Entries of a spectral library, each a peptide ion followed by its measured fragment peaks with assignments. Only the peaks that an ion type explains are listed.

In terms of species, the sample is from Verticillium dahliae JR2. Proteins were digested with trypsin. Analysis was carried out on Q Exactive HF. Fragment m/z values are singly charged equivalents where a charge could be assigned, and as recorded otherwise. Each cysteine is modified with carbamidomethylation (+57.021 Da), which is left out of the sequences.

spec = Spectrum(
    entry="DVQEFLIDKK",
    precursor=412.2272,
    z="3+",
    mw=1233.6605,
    moz=np.array([187.108,120.081,275.208,86.097,129.103,503.319,390.236,147.113,244.130,616.401,763.469,215.103,101.071,1003.546,130.086,258.108,88.040,230.114,257.197,387.165,240.097,472.203,405.177,343.162,372.226]),
    intensity=np.array([100,39,38,34,32,26,22,13,11,10,10,9,8,8,7,6,6,6,5,5,5,3,3,3,3]),
    label=["a2","F immonium","y2","L/I immonium","y1-H2O","y4","y3","y1","int(DK)","y5","y6","b2","Q immonium","y8-NH3","y1-NH3","int(QE)","a1","int(QE-CO)","y2-H2O","int(QEF-H2O)","int(QE-H2O)","b4","int(QEF)","b3","y3-H2O"]
)
Chance of being right: 99%

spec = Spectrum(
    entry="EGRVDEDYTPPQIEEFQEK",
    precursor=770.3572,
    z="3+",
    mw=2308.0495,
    moz=np.array([1244.616,1147.564,1065.447,801.338,1047.436,1037.454,964.401,922.455,809.367,694.341,551.284,1050.510,1033.489,323.170,557.269,226.119,680.323,783.331,258.145,686.310,276.155,387.185,946.391,565.298,565.772,936.403,539.254,404.212,533.227,597.289,436.255]),
    intensity=np.array([100,46,39,33,23,19,18,11,11,6,5,5,5,5,5,5,4,4,4,3,3,3,3,3,3,3,2,2,2,2,1]),
    label=["y10","y9","b9","b7","b9-H2O","a9","b8","y7","y6","int(PPQIEE)","y4","y8","y8-NH3","int(PPQ)","b5","int(PQ)","y5","b7-H2O","y2-H2O","b6","y2","y3-NH3","b8-H2O","int(PPQIE)","y9-NH3++","a8","b5-H2O","y3","b9++","int(PQIEE)","int(PPQI)"]
)
Chance of being right: 99%

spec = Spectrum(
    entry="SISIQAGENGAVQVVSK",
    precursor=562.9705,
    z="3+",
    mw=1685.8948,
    moz=np.array([173.129,201.124,659.411,234.145,560.341,228.134,333.212,432.282,270.144,129.102,787.464,147.113,329.181,288.155,327.203,187.071,543.308,901.505,730.436,383.228,1087.559,216.134,311.172,1141.570]),
    intensity=np.array([100,28,26,22,20,16,15,14,13,12,12,10,9,9,8,7,6,6,6,4,4,3,2,2]),
    label=["a2","b2","y6","y2","y5","int(VQ)","y3","y4","b3-H2O","y1-H2O","y8","y1","int(SIQ)","b3","int(VQV)","int(GE)","y5-NH3","y9","y7","b4-H2O","y11","y2-H2O","int(SIQ-H2O)","y12-NH3"]
)
Chance of being right: 99%